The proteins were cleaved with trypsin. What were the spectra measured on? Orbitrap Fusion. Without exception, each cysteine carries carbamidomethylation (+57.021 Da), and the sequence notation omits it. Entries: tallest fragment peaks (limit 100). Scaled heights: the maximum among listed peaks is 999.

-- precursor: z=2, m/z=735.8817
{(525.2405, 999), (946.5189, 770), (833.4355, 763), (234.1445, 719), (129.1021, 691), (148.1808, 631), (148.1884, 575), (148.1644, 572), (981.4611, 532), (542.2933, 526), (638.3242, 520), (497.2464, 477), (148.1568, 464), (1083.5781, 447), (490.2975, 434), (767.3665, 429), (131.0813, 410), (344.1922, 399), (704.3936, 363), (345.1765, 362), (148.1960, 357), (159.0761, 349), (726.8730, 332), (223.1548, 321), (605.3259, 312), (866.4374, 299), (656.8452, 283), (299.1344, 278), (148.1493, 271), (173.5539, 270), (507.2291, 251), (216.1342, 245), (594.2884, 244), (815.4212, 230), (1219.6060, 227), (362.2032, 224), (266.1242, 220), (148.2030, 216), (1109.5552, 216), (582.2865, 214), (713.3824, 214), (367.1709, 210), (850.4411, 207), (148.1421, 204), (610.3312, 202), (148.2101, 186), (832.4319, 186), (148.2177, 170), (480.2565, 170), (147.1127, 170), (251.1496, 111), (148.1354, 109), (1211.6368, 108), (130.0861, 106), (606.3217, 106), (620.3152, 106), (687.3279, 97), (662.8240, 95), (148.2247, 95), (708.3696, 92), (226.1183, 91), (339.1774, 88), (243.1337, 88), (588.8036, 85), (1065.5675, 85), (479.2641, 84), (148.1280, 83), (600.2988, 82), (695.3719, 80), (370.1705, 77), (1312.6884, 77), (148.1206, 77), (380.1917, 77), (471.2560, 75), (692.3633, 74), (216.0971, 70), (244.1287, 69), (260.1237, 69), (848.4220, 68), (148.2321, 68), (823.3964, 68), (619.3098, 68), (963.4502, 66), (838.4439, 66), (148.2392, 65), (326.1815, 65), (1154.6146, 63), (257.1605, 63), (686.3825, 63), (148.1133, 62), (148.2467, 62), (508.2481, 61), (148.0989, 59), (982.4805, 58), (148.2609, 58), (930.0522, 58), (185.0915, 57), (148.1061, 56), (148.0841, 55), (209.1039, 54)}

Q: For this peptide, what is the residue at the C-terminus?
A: Lysine (K)

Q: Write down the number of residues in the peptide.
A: It contains 14 residues.

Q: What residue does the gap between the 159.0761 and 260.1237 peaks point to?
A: For a gap of 101.0476, the match is threonine (T), with residue mass 101.0477.

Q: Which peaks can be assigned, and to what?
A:
147.1127 y1 +K
234.1445 y2 +S
362.2032 y3 +Q
490.2975 y4 +K
605.3259 y5 +D
704.3936 y6 +V
833.4355 y7 +E
946.5189 y8 +I
1083.5781 y9 +H
542.2933 y9++
1154.6146 y10 +A
1211.6368 y11 +G
606.3217 y11++
1312.6884 y12 +T
656.8452 y12++
692.3633 y13++ +A
159.0761 b2 +SA
260.1237 b3 +T
525.2405 b6 +GAH
638.3242 b7 +I
767.3665 b8 +E
866.4374 b9 +V
981.4611 b10 +D
1109.5552 b11 +K
619.3098 b12++ +Q
662.8240 b13++ +S
129.1021 y1-H2O
130.0861 y1-NH3
216.1342 y2-H2O
344.1922 y3-H2O
345.1765 y3-NH3
686.3825 y6-H2O
815.4212 y7-H2O
1065.5675 y9-H2O
299.1344 b4-H2O
370.1705 b5-H2O
507.2291 b6-H2O
620.3152 b7-H2O
848.4220 b9-H2O
963.4502 b10-H2O
1219.6060 b12-H2O
131.0813 a2
497.2464 a6
610.3312 a7
838.4439 a9
726.8730 parent-H2O++
209.1039 AH internal
216.0971 QS internal
223.1548 HI-CO internal
243.1337 IE internal
244.1287 DK internal
251.1496 HI internal
257.1605 KQ internal
266.1242 GAH internal
367.1709 TGAH internal
380.1917 HIE internal
471.2560 VDKQ internal
479.2641 HIEV internal

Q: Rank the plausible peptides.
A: SATGAHIEVDKQSK
Confidence in the match: 0.99
Not ruled out: none in contention